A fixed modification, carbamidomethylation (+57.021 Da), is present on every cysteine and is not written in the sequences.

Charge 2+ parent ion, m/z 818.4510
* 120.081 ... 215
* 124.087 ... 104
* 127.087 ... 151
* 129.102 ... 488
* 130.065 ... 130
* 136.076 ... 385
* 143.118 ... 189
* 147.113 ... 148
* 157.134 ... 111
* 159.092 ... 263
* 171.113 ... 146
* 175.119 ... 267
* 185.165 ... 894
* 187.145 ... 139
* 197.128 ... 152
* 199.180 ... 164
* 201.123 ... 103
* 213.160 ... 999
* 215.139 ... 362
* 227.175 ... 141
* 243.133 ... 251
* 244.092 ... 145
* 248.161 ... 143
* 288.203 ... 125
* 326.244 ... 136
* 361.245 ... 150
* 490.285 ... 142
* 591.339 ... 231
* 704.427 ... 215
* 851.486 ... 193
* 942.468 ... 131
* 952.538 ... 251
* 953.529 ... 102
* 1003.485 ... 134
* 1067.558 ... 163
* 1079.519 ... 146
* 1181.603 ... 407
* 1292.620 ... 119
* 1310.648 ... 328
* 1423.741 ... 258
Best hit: VLLENDTFLTELTK (prob. 0.90)
Mods: none | Formula: C74H122N16O25 | Theoretical neutral mass: 1634.8767 Da | Precursor mass error: +6.6 ppm | Protein match: Signal recognition particle 14 kDa protein (DPMN_086559, A0A9D4KS39) | Residues: 2-15 | Observed mass: 1634.887 Da | Stretches of unproven order: V1-L2
Labelled peaks: {"147.11": "y1", "248.16": "y2", "361.25": "y3", "490.29": "y4", "591.34": "y5", "704.43": "y6", "851.49": "y7", "952.54": "y8", "1067.56": "y9", "1181.60": "y10", "1310.65": "y11", "1423.74": "y12", "213.16": "b2", "326.24": "b3", "129.10": "y1-H2O", "1292.62": "y11-H2O", "185.17": "a2", "187.15": "internal-LT-CO", "197.13": "internal-LT-H2O", "199.18": "internal-LL-CO", "215.14": "internal-LT", "227.18": "internal-LL", "243.13": "internal-LE", "244.09": "internal-EN", "120.08": "immonium F"}

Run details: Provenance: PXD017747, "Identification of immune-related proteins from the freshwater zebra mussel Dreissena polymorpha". Organism(s): Dreissena polymorpha. The protease used was trypsin. Data acquired on Q Exactive HF.